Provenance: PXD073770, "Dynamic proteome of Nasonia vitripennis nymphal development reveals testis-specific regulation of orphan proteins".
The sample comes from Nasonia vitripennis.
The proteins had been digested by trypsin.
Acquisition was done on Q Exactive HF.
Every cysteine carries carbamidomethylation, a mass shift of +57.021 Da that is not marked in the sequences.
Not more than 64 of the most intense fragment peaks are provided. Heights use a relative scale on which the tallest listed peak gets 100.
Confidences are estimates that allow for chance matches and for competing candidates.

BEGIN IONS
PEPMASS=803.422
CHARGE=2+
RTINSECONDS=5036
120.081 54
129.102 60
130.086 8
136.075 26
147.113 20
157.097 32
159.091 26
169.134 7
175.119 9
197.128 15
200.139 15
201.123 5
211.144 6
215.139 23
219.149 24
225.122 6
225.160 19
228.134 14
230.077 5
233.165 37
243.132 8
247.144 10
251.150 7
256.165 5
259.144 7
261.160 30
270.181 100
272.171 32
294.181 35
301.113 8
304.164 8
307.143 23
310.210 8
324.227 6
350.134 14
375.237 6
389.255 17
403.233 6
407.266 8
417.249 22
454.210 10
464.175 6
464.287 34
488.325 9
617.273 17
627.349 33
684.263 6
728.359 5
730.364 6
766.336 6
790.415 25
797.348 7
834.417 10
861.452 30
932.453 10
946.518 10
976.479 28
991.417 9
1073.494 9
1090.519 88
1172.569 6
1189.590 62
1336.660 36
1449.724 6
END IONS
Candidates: {"GVLFVNDAYYGIFK": 0.99}
Modified residues: none; Elemental formula: C79H112N16O20; Bond coverage: 12 of 13; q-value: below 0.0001; Protein match: Strictosidine synthase conserved region domain-containing protein (100118395, A0A7M7G615); Location: 126-139; Taxon: Nasonia vitripennis
Peak assignments:
mz,ion
270.181,b3
1090.519,y9
1189.590,y10
129.102,a2
120.081,imm F
233.165,int(LF-CO)
1336.660,y11
294.181,y2
464.287,y4
627.349,y5
157.097,b2
261.160,int(LF)
861.452,y7
976.479,y8
136.075,imm Y
790.415,y6
219.149,int(FV-CO)
417.249,b4
147.113,y1
389.255,y3-H2O
350.134,int(DAY)
247.144,int(FV)
1073.494,y9-NH3
130.086,y1-NH3
407.266,y3
301.113,int(NDA)
464.175,int(NDAY)
1172.569,y10-NH3
728.359,b7-NH3
230.077,int(ND)